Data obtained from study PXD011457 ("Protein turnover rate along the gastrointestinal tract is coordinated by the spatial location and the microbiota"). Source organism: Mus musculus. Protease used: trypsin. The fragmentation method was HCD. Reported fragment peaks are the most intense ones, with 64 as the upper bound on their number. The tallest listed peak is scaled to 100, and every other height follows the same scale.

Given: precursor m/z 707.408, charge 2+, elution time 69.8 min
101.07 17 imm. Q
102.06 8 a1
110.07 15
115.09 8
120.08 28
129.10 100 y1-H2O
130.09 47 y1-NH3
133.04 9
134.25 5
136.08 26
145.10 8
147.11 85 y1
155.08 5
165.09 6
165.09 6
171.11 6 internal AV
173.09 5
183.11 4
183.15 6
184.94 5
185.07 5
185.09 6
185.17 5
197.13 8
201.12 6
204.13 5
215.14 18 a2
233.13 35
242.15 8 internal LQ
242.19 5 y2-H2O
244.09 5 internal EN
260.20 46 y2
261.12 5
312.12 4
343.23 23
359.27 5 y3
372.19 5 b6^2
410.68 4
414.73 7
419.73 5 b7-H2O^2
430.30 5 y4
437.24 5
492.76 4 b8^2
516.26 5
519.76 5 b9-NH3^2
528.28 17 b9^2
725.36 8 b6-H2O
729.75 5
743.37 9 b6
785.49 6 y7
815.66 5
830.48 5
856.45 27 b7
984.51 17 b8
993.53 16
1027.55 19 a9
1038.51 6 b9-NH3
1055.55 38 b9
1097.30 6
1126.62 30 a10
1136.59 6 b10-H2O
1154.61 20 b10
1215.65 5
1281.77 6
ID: EITRENLQAVLK
Certainty: 0.99
Other possibilities: nothing close
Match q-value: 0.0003 | Species: Mus musculus | Precursor neutral mass: 1412.801 Da